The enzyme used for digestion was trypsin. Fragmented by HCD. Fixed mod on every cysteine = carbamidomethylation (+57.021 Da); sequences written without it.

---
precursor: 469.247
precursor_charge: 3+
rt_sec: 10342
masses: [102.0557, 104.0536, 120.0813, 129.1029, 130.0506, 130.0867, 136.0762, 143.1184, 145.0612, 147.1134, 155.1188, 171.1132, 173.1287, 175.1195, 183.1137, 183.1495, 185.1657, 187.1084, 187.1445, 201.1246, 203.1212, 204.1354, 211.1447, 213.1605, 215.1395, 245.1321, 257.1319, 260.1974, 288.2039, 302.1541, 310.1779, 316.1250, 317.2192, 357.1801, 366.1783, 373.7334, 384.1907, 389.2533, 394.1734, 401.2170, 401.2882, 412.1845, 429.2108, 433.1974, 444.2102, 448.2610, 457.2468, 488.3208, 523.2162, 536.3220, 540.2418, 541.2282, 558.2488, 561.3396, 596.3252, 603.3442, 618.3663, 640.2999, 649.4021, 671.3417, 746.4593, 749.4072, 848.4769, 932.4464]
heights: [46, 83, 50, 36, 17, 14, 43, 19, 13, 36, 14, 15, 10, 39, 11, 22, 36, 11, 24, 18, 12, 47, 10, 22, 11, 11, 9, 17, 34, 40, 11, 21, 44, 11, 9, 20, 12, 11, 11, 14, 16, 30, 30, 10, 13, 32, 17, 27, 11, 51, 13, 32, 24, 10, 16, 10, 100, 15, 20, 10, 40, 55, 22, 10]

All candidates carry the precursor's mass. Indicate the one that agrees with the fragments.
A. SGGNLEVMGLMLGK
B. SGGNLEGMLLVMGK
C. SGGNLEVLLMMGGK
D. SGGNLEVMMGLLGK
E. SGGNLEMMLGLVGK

A; SGGNLEVMGLMLGK. Compare the matched b and y ions: 12 for A, 7 for B, 8 for C, 10 for D and 7 for E.

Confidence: confident
Identified fragments:
102.0557,imm E
104.0536,imm M
129.1029,y1-H2O
130.0867,y1-NH3
143.1184,internal-GL-CO
145.0612,b2
147.1134,y1
171.1132,internal-GL
187.1084,y2-NH3
204.1354,y2
245.1321,internal-LM
302.1541,internal-MGL
316.1250,b4
317.2192,y3
357.1801,internal-NLE
401.2170,a5
412.1845,b5-NH3
429.2108,b5
433.1974,internal-MGLM
448.2610,y4
540.2418,b6-H2O
541.2282,b6-NH3
558.2488,b6
561.3396,y5
618.3663,y6
640.2999,b7-NH3
749.4072,y7
848.4769,y8